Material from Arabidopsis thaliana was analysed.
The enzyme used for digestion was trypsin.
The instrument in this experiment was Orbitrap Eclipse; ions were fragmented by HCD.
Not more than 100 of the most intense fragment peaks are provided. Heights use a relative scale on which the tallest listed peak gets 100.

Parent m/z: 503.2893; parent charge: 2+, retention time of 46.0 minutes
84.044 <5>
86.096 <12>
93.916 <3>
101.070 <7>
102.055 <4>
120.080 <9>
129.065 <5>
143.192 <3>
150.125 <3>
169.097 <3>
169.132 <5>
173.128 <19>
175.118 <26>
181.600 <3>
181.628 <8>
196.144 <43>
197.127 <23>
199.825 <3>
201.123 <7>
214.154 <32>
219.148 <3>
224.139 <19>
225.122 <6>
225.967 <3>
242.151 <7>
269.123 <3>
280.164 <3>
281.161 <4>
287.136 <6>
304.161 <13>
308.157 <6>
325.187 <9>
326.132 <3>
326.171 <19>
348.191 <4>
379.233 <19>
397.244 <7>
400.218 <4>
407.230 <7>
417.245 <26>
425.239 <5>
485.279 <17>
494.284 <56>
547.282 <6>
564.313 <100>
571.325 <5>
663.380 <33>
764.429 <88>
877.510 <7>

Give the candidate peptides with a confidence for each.
#1 QLTVFIER: almost certain

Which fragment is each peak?
175.118: y(1) +R
304.161: y(2) +E
417.245: y(3) +I
564.313: y(4) +F
663.380: y(5) +V
764.429: y(6) +T
877.510: y(7) +L
242.151: b(2) +QL
287.136: y(2)-NH3
400.218: y(3)-NH3
547.282: y(4)-NH3
224.139: b(2)-H2O
225.122: b(2)-NH3
325.187: b(3)-H2O
326.171: b(3)-NH3
425.239: b(4)-NH3
571.325: b(5)-H2O
101.070: a(1)
214.154: a(2)
494.284: precursor-H2O^2
173.128: int. TV-CO
201.123: int. TV
348.191: int. TVF
84.044: immonium E-H2O
86.096: immonium L/I
102.055: immonium E
120.080: immonium F

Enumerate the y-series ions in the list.
y1, y2, y3, y4, y5, y6 and y7.

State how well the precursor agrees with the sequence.
From the calculated m/z, 503.2900, an error of -1.4 ppm follows.

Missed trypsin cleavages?
None were missed.